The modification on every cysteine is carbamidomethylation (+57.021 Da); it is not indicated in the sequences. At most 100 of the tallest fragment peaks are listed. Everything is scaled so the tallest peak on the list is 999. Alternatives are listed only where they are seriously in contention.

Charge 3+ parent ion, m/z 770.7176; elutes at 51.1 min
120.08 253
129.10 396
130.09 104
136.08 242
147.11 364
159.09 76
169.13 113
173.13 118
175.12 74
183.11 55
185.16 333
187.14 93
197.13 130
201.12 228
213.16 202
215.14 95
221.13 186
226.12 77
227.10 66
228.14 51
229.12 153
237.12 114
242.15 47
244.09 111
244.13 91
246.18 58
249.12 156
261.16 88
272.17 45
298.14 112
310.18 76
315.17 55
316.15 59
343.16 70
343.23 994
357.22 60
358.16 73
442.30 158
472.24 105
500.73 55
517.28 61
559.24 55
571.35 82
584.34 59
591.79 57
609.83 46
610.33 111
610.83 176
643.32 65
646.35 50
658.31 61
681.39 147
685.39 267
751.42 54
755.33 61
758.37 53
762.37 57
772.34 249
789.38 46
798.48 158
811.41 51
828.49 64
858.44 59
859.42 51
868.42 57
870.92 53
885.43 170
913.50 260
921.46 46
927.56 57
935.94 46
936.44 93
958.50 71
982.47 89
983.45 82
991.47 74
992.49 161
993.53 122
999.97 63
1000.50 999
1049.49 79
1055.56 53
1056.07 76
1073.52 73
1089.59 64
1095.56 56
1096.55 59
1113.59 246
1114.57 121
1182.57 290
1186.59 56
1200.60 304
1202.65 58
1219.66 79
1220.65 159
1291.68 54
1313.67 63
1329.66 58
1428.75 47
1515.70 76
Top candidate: LVVEEYYEVLDHCSSILNK 0.99
Explained intensity: 18%; Backbone bonds with an ion: 9 of 18; Protein match: AH receptor-interacting protein (AIP, O00170); Position in protein: 242-260; Species: Homo sapiens; Observed mass: 2309.131 Da
Labelled peaks: 129.10 [y1-H2O] | 147.11 [y1] | 185.16 [a2] | 136.08 [imm(Y)] | 213.16 [b2] | 130.09 [y1-NH3] | 244.13 [y2-NH3] | 261.16 [y2] | 1049.49 [y17²⁺] | 1073.52 [y9] | 643.32 [y11²⁺] | 999.97 [y16²⁺] | 357.22 [y3-NH3] | 1186.59 [y10] | 870.92 [y14²⁺] | 789.38 [y13²⁺]

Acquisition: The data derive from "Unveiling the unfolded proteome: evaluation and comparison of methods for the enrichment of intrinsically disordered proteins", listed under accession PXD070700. Source organism: Homo sapiens. For digestion, trypsin was used. The spectra come from Orbitrap Exploris 240, and fragmentation was by HCD.